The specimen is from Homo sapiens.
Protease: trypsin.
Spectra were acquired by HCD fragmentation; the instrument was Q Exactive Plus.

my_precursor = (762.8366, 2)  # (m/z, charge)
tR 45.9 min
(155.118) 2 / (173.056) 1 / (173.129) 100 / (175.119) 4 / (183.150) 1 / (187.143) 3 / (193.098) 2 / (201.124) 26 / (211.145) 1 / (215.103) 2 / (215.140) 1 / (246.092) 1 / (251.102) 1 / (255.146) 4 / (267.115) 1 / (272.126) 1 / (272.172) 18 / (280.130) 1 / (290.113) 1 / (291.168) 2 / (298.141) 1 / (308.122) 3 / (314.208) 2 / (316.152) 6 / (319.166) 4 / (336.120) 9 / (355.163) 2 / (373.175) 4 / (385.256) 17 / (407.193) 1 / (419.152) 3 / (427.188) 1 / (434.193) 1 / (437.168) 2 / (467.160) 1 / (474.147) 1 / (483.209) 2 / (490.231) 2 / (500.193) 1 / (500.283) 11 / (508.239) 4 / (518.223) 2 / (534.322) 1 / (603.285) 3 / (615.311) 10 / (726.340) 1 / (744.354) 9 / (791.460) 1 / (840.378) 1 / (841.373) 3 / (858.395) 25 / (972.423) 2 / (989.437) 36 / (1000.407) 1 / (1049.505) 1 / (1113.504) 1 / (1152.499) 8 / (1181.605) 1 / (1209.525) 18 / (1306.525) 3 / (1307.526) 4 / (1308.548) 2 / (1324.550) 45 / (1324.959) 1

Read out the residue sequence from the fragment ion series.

Given a precursor m/z of 762.8366 and a charge of 2+, the neutral mass equals 1523.659 Da.

Here is the y series, read from the C-terminus and starting from water plus a proton (19.018):
y1 175.119: +156.101 = R
y2 272.172: +97.053 = P
y3 385.256: +113.084 = L/I
y4 500.283: +115.027 = D
y5 615.311: +115.028 = D
y6 744.354: +129.043 = E
y7 858.395: +114.041 = N
y8 989.437: +131.042 = M
y9 1152.499: +163.062 = Y
y10 1209.525: +57.026 = G
y11 1324.550: +115.025 = D
Intact peptide (MH+) less the final y ion: 200.12 = a gap, perhaps L/I + S, or T + V

From the N-terminus, the b series, with one proton (1.007) as its origin:
b2 201.124: +200.117 = a gap, perhaps L/I + S, or T + V
b3 316.152: +115.028 = D
b4 373.175: +57.023 = G

What the steps support is <200.117>DGYMNEDDLPR; they leave the rest open. L stands for leucine or isoleucine, which have the same mass.

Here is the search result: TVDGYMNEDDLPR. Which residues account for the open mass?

Gap 200.117 -> TV (200.116)
The peptide's calculated mass is 1523.656 Da.

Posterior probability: 0.99
Explained peaks: int DG (173.056); a2 (173.129); y1 (175.119); int LP-CO (183.150); b2 (201.124); int LP (211.145); int VD (215.103); int MN (246.092); y2-NH3 (255.146); int VDG (272.126); y2 (272.172); b3-H2O (298.141); b3 (316.152); int DGY (336.120); b4-H2O (355.163); b4 (373.175); y3 (385.256); int DGYM (467.160); int NEDD (474.147); y4 (500.283); b5-H2O (518.223); y5 (615.311); y6-H2O (726.340); y6 (744.354); y7-H2O (840.378); y7-NH3 (841.373); y7 (858.395); y8 (989.437); y9 (1152.499); y10 (1209.525); y11-NH3 (1307.526); y11 (1324.550)